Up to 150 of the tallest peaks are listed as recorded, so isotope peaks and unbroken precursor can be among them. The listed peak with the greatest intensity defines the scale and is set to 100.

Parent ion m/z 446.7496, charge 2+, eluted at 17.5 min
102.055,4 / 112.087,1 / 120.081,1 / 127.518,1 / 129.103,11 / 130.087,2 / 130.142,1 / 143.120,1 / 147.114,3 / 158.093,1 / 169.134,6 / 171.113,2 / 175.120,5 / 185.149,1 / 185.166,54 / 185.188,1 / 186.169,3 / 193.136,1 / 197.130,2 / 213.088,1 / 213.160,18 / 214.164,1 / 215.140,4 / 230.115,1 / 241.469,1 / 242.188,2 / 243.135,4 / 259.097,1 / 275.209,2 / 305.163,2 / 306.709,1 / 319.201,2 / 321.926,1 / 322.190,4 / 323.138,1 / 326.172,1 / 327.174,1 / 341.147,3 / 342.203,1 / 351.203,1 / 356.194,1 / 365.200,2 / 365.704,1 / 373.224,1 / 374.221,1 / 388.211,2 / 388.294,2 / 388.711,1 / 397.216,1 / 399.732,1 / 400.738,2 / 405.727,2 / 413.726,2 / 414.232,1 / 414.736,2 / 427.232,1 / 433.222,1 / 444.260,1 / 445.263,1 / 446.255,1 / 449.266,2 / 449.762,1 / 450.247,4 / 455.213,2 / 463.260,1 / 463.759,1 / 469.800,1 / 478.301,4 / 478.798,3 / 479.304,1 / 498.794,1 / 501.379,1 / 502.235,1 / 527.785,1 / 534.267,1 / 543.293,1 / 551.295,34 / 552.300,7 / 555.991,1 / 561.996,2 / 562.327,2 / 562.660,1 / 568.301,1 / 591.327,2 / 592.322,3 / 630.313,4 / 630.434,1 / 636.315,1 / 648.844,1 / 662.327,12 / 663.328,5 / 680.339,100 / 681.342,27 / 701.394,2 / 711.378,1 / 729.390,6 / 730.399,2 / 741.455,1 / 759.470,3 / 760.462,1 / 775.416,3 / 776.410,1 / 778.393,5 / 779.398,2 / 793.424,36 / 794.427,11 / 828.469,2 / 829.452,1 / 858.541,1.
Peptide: VLETQFR [very strong, 99%]
Mods: none; Molecular formula: C40H65N11O12; Calculated monoisotopic mass: 891.4814 Da; Measured neutral mass: 891.485 Da; Termini: one end was not made by the enzyme
Fragment matches: [(680.34, "y5"), (185.17, "a2"), (793.42, "y6"), (551.30, "y4"), (681.34, "y5+i"), (213.16, "b2"), (662.33, "y5-H2O"), (794.43, "y6+i"), (552.30, "y4+i"), (175.12, "y1"), (663.33, "y5-H2O+i"), (450.25, "y3"), (243.14, "internal LE"), (102.06, "immonium E"), (322.19, "y2"), (215.14, "internal LE-CO"), (186.17, "a2+i"), (775.42, "y6-H2O"), (305.16, "y2-NH3"), (388.21, "y6-H2O^2"), (342.20, "b3"), (397.22, "y6^2"), (534.27, "y4-NH3"), (214.16, "b2+i"), (433.22, "y3-NH3"), (158.09, "y1-NH3"), (230.12, "internal TQ"), (112.09, "immonium R-NH3"), (120.08, "immonium F"), (388.71, "y6-H2O^2+i")]

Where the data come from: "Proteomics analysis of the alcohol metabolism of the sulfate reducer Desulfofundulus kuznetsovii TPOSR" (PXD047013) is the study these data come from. The material is from Desulfofundulus sp. TPOSR. Experimental condition: strain: TPOSR (DSM 110707); genome: GCF_011393055.1; material: cells; treatment: lactate (20 mM) as electron donor; time: mid-exponential phase. Proteins were proteolysed with trypsin. Note that the data were acquired on Orbitrap Exploris 480 with HCD fragmentation.